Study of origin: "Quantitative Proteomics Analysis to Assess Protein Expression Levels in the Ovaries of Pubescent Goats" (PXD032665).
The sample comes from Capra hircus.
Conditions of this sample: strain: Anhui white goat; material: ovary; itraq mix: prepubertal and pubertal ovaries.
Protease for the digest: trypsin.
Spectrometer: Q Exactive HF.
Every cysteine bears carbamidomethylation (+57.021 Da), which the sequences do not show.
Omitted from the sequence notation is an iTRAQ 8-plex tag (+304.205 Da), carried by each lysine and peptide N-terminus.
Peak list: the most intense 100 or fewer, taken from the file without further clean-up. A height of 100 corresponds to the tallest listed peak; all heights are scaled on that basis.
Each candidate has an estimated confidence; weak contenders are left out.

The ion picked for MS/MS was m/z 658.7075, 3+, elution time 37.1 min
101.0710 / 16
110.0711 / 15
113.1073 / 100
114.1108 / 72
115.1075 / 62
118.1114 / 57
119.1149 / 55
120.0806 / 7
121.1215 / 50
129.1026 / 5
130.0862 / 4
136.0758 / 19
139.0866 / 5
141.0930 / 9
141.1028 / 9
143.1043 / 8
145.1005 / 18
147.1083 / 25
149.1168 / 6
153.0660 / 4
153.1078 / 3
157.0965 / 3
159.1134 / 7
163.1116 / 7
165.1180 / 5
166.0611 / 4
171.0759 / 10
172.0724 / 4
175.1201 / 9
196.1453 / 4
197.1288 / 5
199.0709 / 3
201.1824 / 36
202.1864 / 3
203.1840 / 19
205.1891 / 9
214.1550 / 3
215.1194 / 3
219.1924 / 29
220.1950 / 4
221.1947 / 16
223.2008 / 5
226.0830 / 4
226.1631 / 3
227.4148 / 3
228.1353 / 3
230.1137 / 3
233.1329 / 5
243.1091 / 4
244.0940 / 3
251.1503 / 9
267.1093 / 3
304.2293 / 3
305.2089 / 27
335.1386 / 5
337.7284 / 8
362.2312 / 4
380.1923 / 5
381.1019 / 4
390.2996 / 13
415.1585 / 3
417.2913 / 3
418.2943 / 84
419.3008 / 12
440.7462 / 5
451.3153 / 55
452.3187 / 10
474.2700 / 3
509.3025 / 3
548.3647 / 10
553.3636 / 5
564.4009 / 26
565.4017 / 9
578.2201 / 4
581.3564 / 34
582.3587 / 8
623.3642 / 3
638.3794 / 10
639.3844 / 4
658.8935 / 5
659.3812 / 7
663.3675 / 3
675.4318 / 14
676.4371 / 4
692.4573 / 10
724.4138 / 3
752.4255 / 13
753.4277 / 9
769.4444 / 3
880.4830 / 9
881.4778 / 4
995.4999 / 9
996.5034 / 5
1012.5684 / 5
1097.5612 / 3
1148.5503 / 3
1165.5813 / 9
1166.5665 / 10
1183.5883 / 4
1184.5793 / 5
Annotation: Q immonium at 101.07; tag reporter at 113.11; tag reporter at 114.11; tag reporter at 115.11; tag reporter at 118.11; tag reporter at 119.11; tag reporter at 121.12; Y immonium at 136.08; y1^2+ at 226.16; whole tag at 305.21; a1 at 390.30; GNQD internal at 415.16; b1 at 418.29; b1 M+1 at 419.30; y1 at 451.32; y1 M+1 at 452.32; a2 at 553.36; y2 at 564.40; y2 M+1 at 565.40; b2 at 581.36; b2 M+1 at 582.36; b3 at 638.38; b3 M+1 at 639.38; y3-17 at 675.43; y3-17 M+1 at 676.44; y3 at 692.46; b4 at 752.43; b4 M+1 at 753.43; b5 at 880.48; b6 at 995.50; b6 M+1 at 996.50; b8-18 at 1165.58; b8-17 at 1166.57; b8 at 1183.59
Rank 1: IYGNQDTSVQLK
Confidence in the match: 99%
Modified residues: only the fixed ones | Elemental formula: C73[13C]14H144N22[15N]2O27 | Explained intensity: 65% | Cleavages seen: 10 of 11 | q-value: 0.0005 | Measured neutral mass: 1973.101 Da | Order taken from the database: T7-S8